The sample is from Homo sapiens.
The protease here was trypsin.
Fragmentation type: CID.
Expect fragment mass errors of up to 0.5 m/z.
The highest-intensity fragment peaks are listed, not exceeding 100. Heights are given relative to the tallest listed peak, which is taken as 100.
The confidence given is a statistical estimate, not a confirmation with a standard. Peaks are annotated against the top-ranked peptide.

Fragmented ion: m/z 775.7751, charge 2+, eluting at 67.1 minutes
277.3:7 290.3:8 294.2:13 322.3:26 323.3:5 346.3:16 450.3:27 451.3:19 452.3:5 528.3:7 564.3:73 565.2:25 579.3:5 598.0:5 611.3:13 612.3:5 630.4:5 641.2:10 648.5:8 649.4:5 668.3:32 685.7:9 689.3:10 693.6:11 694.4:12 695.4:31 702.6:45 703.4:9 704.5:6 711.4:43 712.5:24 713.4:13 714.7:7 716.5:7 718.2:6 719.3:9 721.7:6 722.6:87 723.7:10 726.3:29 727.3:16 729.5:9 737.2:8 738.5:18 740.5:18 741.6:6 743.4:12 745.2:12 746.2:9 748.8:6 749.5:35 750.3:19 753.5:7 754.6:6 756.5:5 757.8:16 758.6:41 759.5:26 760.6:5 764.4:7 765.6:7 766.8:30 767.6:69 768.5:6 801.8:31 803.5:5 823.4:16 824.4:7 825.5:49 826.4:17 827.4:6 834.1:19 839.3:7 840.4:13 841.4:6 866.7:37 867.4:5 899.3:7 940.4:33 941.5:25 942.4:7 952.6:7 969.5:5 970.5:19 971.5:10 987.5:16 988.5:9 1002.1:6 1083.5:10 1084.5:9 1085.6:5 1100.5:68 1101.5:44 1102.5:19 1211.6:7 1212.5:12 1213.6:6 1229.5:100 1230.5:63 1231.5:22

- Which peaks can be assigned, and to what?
  290.3 y2, 450.3 y3, 564.3 y4, 711.4 y5, 825.5 y6, 940.4 y7, 1100.5 y8, 1229.5 y9, 702.6 y10^2+, 322.3 b2, 451.3 b3, 611.3 b4, 726.3 b5, 840.4 b6, 987.5 b7, 694.4 y5-NH3, 1211.6 y9-H2O, 1212.5 y9-NH3, 823.4 b6-NH3, 969.5 b7-H2O, 294.2 a2, 1083.5 b8-H2O or y8-NH3, 766.8 prec-H2O^2+, 452.3 b3 isotope, 565.2 y4 isotope, 612.3 b4 isotope, 712.5 y5 isotope, 727.3 b5 isotope, 824.4 b6-NH3 isotope, 826.4 y6 isotope, 841.4 b6 isotope, 941.5 y7 isotope, 988.5 b7 isotope, 1213.6 y9-NH3 isotope, 1230.5 y9 isotope

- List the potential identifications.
  * FC[Propionamide]EC[Carbamidomethyl]DNFNC[Carbamidomethyl]DR - 90%

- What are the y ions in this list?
  y2, y3, y4, y5, y6, y7, y8, y9 and y10.

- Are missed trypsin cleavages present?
  There are none.

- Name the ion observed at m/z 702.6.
  m/z 702.6 is assigned as y10^2+, that is, the last 10 residues (CECDNFNCDR), charge 2+.

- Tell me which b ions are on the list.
  b2, b3, b4, b5, b6 and b7.